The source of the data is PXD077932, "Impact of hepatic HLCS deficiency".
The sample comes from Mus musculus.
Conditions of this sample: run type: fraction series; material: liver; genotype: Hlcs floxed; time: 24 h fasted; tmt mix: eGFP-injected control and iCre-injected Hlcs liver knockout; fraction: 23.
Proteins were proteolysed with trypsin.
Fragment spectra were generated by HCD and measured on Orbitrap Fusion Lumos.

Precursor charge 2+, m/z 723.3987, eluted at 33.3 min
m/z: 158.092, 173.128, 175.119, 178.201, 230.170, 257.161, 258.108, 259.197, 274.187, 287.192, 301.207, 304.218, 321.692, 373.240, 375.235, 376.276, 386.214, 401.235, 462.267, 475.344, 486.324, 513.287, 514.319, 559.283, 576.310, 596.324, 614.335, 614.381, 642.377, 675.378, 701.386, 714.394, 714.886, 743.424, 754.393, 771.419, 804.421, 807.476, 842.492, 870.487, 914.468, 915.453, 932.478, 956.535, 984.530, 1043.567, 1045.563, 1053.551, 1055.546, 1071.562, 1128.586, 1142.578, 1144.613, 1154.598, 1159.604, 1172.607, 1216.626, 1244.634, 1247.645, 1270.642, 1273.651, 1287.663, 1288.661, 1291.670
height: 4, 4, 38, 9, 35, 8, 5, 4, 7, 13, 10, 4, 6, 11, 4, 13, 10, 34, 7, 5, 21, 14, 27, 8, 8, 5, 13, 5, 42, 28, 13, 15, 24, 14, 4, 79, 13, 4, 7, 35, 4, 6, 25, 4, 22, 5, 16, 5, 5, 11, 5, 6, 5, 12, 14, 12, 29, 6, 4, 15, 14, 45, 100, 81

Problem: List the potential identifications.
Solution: (tmt)-GNIQEVNSTVR
Match probability: 99%

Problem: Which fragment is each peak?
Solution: {"y_1-NH3": 158.09, "y_1": 175.12, "intact tag": 230.17, "y_2-NH3": 257.16, "internal-QE": 258.11, "a_1": 259.20, "y_2": 274.19, "b_1": 287.19, "a_2": 373.24, "y_3": 375.24, "b_2": 401.24, "y_4": 462.27, "a_3": 486.32, "b_3": 514.32, "y_5-NH3": 559.28, "y_5": 576.31, "a_4": 614.38, "b_4": 642.38, "y_6": 675.38, "precursor-H2O++": 714.39, "precursor-NH3++": 714.89, "a_5": 743.42, "b_5-NH3": 754.39, "b_5": 771.42, "y_7": 804.42, "a_6": 842.49, "b_6": 870.49, "y_8-H2O": 914.47, "y_8-NH3": 915.45, "y_8": 932.48, "a_7": 956.54, "b_7": 984.53, "a_8": 1043.57, "y_9": 1045.56, "b_8-H2O": 1053.55, "b_8": 1071.56, "y_10-NH3": 1142.58, "a_9": 1144.61, "b_9-H2O": 1154.60, "y_10": 1159.60, "b_9": 1172.61}